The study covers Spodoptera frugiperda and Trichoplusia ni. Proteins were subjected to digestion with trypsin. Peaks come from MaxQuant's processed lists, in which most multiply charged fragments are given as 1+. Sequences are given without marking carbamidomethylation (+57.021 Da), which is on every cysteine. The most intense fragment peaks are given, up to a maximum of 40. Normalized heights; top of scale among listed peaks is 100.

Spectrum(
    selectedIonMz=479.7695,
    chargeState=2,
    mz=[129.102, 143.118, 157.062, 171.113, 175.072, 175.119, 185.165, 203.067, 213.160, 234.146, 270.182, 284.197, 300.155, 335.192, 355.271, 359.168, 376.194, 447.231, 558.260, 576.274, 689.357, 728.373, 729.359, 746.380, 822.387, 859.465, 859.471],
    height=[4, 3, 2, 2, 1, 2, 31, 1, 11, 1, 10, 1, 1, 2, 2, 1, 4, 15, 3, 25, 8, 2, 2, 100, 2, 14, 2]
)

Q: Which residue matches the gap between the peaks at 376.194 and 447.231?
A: The residue matching the gap of 71.037 is alanine (A), residue mass 71.037.

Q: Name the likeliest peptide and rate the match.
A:
- VLGLEASNR (prob. 99%)

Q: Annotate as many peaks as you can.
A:
mz,ion
143.118,LG-CO internal
171.113,LG internal
175.119,y1
185.165,a2
213.160,b2
270.182,b3
284.197,LGL internal
300.155,GLE internal
359.168,y3-NH3
376.194,y3
447.231,y4
558.260,y5-H2O
576.274,y5
689.357,y6
728.373,y7-H2O
729.359,y7-NH3
746.380,y7
859.465,y8

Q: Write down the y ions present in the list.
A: y1, y3, y4, y5, y6, y7 and y8.

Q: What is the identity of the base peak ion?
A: m/z 746.380 is due to y7, that is, the last 7 residues (GLEASNR), charge 1+.

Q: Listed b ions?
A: b2 and b3.